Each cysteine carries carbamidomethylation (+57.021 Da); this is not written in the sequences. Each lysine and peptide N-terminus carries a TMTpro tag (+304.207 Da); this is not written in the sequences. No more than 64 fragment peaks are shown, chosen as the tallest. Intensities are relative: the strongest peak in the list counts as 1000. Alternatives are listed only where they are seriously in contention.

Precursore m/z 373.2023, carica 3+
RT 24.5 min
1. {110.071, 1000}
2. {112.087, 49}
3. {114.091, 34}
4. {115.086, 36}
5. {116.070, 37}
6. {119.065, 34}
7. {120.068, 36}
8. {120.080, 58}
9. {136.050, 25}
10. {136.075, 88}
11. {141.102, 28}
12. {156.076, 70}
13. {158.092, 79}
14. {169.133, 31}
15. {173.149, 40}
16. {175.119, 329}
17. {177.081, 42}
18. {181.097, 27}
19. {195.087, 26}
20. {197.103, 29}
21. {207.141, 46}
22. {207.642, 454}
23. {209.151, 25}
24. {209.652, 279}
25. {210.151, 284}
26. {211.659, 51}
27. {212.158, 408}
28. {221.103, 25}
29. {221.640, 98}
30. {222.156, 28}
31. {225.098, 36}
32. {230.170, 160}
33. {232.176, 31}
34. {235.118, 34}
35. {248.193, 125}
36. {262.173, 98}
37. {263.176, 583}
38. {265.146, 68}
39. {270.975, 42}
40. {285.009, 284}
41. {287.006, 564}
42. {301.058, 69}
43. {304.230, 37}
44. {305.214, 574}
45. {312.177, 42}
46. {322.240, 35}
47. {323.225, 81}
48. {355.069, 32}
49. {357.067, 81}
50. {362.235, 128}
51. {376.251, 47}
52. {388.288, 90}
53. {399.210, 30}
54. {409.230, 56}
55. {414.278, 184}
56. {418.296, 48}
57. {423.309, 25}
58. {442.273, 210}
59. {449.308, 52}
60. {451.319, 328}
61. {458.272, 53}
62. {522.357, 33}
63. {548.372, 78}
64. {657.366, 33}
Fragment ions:
175.119: y1 +R
312.177: y2 +H
399.210: y3 +S
362.235: b1 +G
158.092: y1-17
110.071: imm H
112.087: imm R-17
305.214: tag ion
Call: GLDESHR [fairly high, 90%]
Mods: only the fixed ones
Formula: C40[13C]7H77N13[15N]2O16
Error: +0.2 ppm
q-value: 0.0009
Source protein: Ankyrin repeat domain 50 (Ankrd50, F7BE84)
Position in protein: 800-806
Stretches of unproven order: L2-E4

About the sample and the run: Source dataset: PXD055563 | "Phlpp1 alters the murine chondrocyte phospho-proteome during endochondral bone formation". Taxonomy: Mus musculus. Sample conditions: material: chondrocytes; extract: total protein (unenriched); fraction: 02. The proteins were cleaved with trypsin. The spectra were recorded on Orbitrap Fusion Lumos.